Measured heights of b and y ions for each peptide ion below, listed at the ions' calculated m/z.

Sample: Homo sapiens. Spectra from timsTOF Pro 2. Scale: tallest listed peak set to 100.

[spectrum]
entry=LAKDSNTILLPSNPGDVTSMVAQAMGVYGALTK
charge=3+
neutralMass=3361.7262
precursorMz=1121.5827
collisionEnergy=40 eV
489.303 = 65% "y5",
652.366 = 76% "y6",
654.853 = 44% "y13++",
808.456 = 18% "y8",
939.497 = 29% "y9",
1010.534 = 38% "y10",
1077.559 = 93% "b21++",
1113.078 = 100% "b22++",
1138.593 = 74% "y11",
1147.561 = 34% "y23++",
1204.103 = 43% "y24++",
1212.626 = 60% "b24++",
1260.646 = 16% "y25++",
1367.711 = 16% "y27++"

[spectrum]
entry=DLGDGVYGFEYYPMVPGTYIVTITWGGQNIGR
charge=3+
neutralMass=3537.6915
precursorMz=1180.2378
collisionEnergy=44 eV
345.224 = 10% "y3",
458.188 = 46% "b5",
459.267 = 29% "y4",
587.326 = 17% "y5",
601.817 = 36% "y11++",
644.347 = 100% "y6",
701.369 = 50% "y7",
720.320 = 9% "b7",
887.448 = 36% "y8",
916.986 = 39% "y17++",
924.410 = 33% "b9",
988.496 = 25% "y9",
1053.452 = 35% "b10",
1080.567 = 19% "y20++",
1202.628 = 9% "y11",
1216.516 = 9% "b11",
1301.696 = 28% "y12",
1379.579 = 8% "b12"

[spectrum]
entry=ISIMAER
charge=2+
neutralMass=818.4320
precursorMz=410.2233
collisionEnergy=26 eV
175.119 = 43% "y1",
304.162 = 21% "y2",
314.207 = 7% "b3",
375.199 = 31% "y3",
506.239 = 57% "y4",
619.323 = 65% "y5",
645.328 = 25% "b6",
706.355 = 100% "y6"

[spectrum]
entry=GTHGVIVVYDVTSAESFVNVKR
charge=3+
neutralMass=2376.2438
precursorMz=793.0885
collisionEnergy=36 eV
296.135 = 20% "b3",
332.692 = 85% "b7++",
353.157 = 65% "b4",
425.251 = 98% "y7++",
452.225 = 100% "b5",
516.325 = 15% "y4",
521.272 = 56% "b10++",
525.291 = 62% "y9++",
565.309 = 17% "b6",
568.807 = 65% "y10++",
615.394 = 88% "y5",
621.330 = 15% "b12++",
664.378 = 39% "b7",
762.462 = 15% "y6",
763.446 = 45% "b8",
764.886 = 15% "b15++",
849.494 = 88% "y7",
926.509 = 41% "b9",
978.537 = 55% "y8",
1041.536 = 35% "b10",
1041.565 = 35% "y19++",
1049.574 = 33% "y9",
1136.606 = 23% "y10",
1140.605 = 15% "b11",
1237.654 = 17% "y11"

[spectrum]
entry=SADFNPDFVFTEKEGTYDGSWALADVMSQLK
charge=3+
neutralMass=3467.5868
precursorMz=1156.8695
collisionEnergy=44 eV
274.103 = 67% "b3",
421.172 = 70% "b4",
475.287 = 81% "y4",
535.215 = 56% "b5",
606.328 = 71% "y5",
705.396 = 54% "y6",
747.294 = 59% "b7",
820.423 = 38% "y7",
891.460 = 46% "y8",
894.363 = 57% "b8",
993.431 = 63% "b9",
1004.544 = 68% "y9",
1032.447 = 67% "b18++",
1050.009 = 40% "y19++",
1075.582 = 70% "y10",
1104.474 = 92% "b20++",
1165.054 = 100% "y21++",
1233.032 = 17% "b22++",
1238.589 = 17% "y22++",
1288.123 = 76% "y23++",
1348.693 = 41% "y12",
1361.657 = 65% "y24++",
1405.714 = 33% "y13",
1419.171 = 19% "y25++",
1467.697 = 75% "y26++",
1498.685 = 84% "b13"